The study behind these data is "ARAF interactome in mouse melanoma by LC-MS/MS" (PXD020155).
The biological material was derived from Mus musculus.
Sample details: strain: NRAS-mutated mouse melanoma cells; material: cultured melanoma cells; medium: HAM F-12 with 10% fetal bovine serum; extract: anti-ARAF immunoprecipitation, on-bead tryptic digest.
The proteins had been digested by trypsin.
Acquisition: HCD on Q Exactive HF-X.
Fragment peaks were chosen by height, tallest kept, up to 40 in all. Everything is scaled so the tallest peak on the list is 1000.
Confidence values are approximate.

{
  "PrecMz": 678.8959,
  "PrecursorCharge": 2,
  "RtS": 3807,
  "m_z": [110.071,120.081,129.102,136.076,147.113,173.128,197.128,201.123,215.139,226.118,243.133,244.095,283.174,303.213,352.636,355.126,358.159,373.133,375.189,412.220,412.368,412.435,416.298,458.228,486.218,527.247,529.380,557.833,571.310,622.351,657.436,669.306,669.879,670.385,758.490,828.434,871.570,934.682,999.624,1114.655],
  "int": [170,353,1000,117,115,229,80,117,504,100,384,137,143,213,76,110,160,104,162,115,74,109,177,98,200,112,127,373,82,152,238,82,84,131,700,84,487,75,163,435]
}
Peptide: ELSAEVQAILRK - toss-up; LESAEVQAILRK - long shot; LEAEKRILQEK - long shot
Annotation, assuming the first:
129.102,y1-H2O
147.113,y1
215.139,a2
243.133,b2
303.213,y2
416.298,y3
529.380,y4
557.833,y10++
669.879,precursor-H2O++
670.385,precursor-NH3++
1114.655,y10